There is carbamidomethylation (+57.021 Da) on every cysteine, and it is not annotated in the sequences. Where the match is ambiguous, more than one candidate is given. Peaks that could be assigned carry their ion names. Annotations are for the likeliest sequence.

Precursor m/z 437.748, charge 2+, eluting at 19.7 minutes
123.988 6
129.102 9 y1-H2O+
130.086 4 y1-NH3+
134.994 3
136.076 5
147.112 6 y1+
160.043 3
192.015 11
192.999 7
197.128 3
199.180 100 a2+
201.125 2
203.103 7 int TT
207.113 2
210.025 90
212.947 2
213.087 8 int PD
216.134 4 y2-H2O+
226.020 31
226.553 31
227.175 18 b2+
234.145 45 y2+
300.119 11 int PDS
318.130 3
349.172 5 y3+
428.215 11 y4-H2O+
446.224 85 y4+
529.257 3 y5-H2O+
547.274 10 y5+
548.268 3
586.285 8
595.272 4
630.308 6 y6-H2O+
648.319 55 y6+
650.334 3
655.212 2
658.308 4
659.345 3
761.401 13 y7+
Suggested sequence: IITTPDSK 0.99
Theoretical neutral mass: 873.4807 Da; Protein: Acetate kinase (ackA, A0A1M7TBT8); Protein positions: 368-375; Observed mass: 873.481 Da; Order not shown by the fragments: none

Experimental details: The sample was taken from Fervidobacterium gondwanense DSM 13020. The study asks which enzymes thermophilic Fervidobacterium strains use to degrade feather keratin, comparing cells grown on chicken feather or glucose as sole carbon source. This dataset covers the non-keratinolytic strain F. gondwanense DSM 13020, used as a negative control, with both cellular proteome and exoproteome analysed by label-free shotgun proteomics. Recorded for this sample: strain: DSM 13020; genome: CP126501. Peptides were produced with trypsin as the protease. Instrument of acquisition: Orbitrap Exploris 480.